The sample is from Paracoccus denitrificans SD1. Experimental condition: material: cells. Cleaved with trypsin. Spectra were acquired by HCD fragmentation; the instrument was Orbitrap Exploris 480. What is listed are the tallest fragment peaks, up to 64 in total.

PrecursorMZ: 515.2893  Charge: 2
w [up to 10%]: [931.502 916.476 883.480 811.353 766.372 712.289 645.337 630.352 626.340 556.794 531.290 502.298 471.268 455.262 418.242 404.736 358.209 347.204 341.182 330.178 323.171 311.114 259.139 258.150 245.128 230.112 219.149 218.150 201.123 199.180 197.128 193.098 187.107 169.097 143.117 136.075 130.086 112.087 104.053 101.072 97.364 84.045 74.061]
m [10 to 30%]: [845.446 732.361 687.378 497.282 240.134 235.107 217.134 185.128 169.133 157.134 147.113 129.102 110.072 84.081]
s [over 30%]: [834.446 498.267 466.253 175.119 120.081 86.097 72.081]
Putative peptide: IALSNLEGGR [99%]
Calculated mass: 1028.5615 Da
Error: +2.5 ppm
Matched intensity: 30%
Cleavages seen: 6 of 9
From protein: 3-sulfinopropanoyl-CoA desulfinase (Pden_2906, A1B646)
Location: 232-241
Protein's organism: Paracoccus denitrificans
Annotation: 84.045 is imm(E-H2O); 86.097 is imm(L/I); 112.087 is imm(R-NH3); 157.134 is a2; 175.119 is y1; 185.128 is b2; 323.171 is y6++; 531.290 is y5; 645.337 is y6; 732.361 is y7; 845.446 is y8; 916.476 is y9